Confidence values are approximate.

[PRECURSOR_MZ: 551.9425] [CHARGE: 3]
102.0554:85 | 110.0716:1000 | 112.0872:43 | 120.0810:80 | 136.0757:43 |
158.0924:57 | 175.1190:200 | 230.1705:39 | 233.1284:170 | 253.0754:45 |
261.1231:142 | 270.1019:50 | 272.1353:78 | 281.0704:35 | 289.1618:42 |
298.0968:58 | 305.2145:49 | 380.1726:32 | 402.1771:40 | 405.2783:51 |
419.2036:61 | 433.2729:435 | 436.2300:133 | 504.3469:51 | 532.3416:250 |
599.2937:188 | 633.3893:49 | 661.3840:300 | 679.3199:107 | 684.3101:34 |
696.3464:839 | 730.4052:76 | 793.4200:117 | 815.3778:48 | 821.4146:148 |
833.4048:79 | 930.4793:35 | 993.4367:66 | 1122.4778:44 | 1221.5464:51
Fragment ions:
102.0554 immonium E
110.0716 immonium H
112.0872 immonium R-NH3
120.0810 immonium F
136.0757 immonium Y
158.0924 y1-NH3
175.1190 y1
233.1284 int(PY-CO)
261.1231 int(PY)
270.1019 int(C(+57.02)H-CO)
272.1353 y2-NH3
289.1618 y2
298.0968 int(C(+57.02)H)
305.2145 tag ion
405.2783 a1
419.2036 y3-NH3
433.2729 b1
436.2300 y3
504.3469 a2
532.3416 b2
599.2937 y4
633.3893 a3
661.3840 b3
679.3199 y5-NH3
696.3464 y5
793.4200 a4
821.4146 b4
833.4048 y6
993.4367 y7
1122.4778 y8
1221.5464 y9
Peptide candidates:
* (+304.21)-QVEC(+57.02)HPYFNR | almost certain
Theoretical neutral mass: 1652.8054 Da; Precursor error: +0.2 ppm; Matched intensity: 93%; Backbone bonds with an ion: 9 of 9; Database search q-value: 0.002; From protein: Aldo-keto reductase family 1 member C3 (AKR1C3, P42330); Protein's organism: Homo sapiens; Precursor neutral mass: 1652.806 Da; Order not shown by the fragments: none

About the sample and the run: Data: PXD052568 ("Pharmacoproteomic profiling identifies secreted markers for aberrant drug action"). This one is from Homo sapiens. Sample conditions: strain: HepaRG. The digestion used trypsin.